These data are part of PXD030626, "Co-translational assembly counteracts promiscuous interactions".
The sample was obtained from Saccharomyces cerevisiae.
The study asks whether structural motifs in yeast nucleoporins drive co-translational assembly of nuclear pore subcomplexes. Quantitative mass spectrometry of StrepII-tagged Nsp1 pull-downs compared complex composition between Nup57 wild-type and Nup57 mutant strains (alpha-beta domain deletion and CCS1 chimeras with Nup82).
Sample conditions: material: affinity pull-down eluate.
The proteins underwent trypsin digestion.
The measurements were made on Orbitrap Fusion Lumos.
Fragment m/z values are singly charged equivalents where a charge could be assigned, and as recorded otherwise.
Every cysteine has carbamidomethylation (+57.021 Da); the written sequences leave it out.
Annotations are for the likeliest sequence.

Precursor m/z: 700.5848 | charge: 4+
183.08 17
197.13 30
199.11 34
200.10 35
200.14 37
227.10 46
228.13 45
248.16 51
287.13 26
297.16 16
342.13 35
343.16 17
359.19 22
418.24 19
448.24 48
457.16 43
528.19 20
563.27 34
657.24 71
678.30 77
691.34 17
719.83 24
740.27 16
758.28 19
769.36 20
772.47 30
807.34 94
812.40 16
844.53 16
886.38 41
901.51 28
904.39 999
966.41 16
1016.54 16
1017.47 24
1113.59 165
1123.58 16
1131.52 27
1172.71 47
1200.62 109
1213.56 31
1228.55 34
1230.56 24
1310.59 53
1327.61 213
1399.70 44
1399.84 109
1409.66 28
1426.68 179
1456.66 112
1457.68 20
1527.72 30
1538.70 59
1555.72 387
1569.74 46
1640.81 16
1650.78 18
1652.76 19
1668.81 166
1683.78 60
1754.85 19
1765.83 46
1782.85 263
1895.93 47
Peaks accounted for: y2 +TK = 248.16; y4 +AE = 448.24; y5 +D = 563.27; y6 +D = 678.30; y7 +E = 807.34; y8 +P = 904.39; y9 +I = 1017.47; y10 +N = 1131.52; b2 +VP = 197.13; b11 = 1213.56; b12 +N = 1327.61; b13 +V = 1426.68; b14 +E = 1555.72; b15 +I = 1668.81; b16 +N = 1782.85; b17 +I = 1895.93; y3-H2O = 359.19; y8-H2O = 886.38; y14-NH3 = 1569.74; b12-NH3 = 1310.59; b13-NH3 = 1409.66; b14-NH3 = 1538.70; b14-H2O 2+ = 769.36; b16-NH3 = 1765.83; a14 = 1527.72; a15 = 1640.81; a16 = 1754.85; internal-PE-CO = 199.11; internal-IN-CO = 200.14; internal-PE = 227.10; internal-IN = 228.13; internal-PED = 342.13; internal-ENV = 343.16; internal-PEDD = 457.16; internal-PEDDA = 528.19; internal-PEDDAE = 657.24
Candidate sequences:
* VPESNKKDDAENVEINIPEDDAETK (almost certain, 99%)
Mods: none
Elemental formula: C116H187N31O49
Monoisotopic mass: 2798.3094 Da
Mass error: +0.3 ppm
Bonds covered: 13 of 24
Protein match: Small glutamine-rich tetratricopeptide repeat-containing protein 2 (SGT2, Q12118)
Location: 75-99
Protein's organism: Saccharomyces cerevisiae
Observed mass: 2798.310 Da
Residues the ladder does not order: V1-P2, E3-E11, A22-E23, T24-K25